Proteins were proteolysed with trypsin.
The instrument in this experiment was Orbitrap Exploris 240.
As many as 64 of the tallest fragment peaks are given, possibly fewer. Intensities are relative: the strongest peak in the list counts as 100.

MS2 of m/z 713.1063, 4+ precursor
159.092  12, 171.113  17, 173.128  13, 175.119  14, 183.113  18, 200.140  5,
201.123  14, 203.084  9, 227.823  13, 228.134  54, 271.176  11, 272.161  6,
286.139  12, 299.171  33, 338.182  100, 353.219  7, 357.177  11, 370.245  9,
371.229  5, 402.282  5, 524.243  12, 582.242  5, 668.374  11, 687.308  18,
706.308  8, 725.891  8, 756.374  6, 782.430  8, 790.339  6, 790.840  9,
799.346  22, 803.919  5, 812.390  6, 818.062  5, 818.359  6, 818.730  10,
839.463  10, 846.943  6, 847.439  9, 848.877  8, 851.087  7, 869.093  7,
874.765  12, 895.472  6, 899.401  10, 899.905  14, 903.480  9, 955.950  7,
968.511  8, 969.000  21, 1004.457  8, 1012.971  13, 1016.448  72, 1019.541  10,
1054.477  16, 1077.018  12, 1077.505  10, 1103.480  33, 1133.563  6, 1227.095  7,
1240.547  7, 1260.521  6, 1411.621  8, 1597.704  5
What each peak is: 175.119 y1; 338.182 y2; 524.243 y4; 687.308 y5; 818.359 y6; 1016.448 y8; 1103.480 y9; 1240.547 y10; 1411.621 y12; 706.308 y12++; 1597.704 y13; 799.346 y13++; 848.877 y14++; 899.401 y15++; 955.950 y16++; 1012.971 y17++; 1077.018 y18++; 1133.563 y19++; 818.062 y21+++; 851.087 y22+++; 874.765 y23+++; 228.134 b3; 299.171 b4; 790.339 y13-H2O++; 790.840 y13-NH3++; 1004.457 y17-NH3++; 200.140 a3; 271.176 a4; 171.113 VA internal; 173.128 TV-CO internal; 183.113 TV-H2O internal; 201.123 TV internal; 286.139 VAD internal; 357.177 AVAD internal; 159.092 imm(W); 899.905 y15++ M+1
Peptide: AGVAVADIKNLTVWGNHSPTMYADYR
Chance of being right: 0.99
Not ruled out: none close
Modifications: none | Elemental formula: C127H193N35O38S | Calculated mass: 2848.3966 Da | Intensity explained: 72% | Cleavages seen: 19 of 25 | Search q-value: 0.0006 | Precursor neutral mass: 2848.396 Da | Order not shown by the fragments: A1-V3, A6-D7, G15-N16, P19-T20, A23-D24